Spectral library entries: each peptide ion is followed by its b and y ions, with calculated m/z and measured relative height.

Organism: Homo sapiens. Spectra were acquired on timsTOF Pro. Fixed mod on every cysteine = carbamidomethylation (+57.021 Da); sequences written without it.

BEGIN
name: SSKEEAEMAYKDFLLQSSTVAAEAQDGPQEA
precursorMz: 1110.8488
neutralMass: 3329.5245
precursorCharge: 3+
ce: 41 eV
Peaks
444.209 | 50 y4+
501.230 | 45 y5+
561.251 | 37 b5+
616.257 | 30 y6+
632.289 | 43 b6+
685.301 | 66 b12++
744.316 | 44 y7+
815.353 | 39 y8+
815.377 | 62 b14++
871.919 | 54 b15++
892.372 | 58 b8+
935.948 | 69 b16++
944.396 | 47 y9+
963.409 | 35 b9+
979.464 | 72 b17++
1015.433 | 38 y10+
1022.980 | 49 b18++
1086.470 | 35 y11+
1123.038 | 68 b20++
1126.472 | 53 b10+
1158.557 | 36 b21++
1184.569 | 41 y22++
1185.538 | 100 y12+
1194.075 | 42 b22++
1286.586 | 41 y13+
1294.115 | 17 b24++
1415.658 | 36 b26++
1444.169 | 41 b27++
END

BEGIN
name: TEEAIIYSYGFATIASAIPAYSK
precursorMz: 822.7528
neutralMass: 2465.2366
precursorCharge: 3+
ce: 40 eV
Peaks
231.098 | 52 b2+
397.208 | 39 y3+
431.177 | 20 b4+
544.261 | 33 b5+
565.298 | 100 y5+
657.345 | 34 b6+
678.382 | 34 y6+
749.419 | 43 y7+
820.409 | 26 b7+
836.451 | 33 y8+
907.441 | 33 b8+
907.488 | 48 y9+
1020.572 | 24 y10+
1121.620 | 19 y11+
END

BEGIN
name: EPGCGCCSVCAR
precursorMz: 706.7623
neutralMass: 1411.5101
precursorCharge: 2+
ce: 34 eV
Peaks
406.187 | 72 y3+
592.287 | 57 y5+
661.207 | 44 b6+
752.318 | 100 y6+
912.348 | 73 y7+
1186.422 | 63 y10+
END

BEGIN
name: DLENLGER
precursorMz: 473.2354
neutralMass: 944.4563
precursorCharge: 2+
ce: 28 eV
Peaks
304.162 | 100 y2+
361.183 | 49 y3+
474.267 | 62 y4+
588.310 | 46 y5+
717.353 | 69 y6+
830.437 | 47 y7+
END

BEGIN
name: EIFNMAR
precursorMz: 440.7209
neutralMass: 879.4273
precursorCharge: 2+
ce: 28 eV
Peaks
246.156 | 60 y2+
377.197 | 68 y3+
491.239 | 100 y4+
638.308 | 93 y5+
751.392 | 46 y6+
END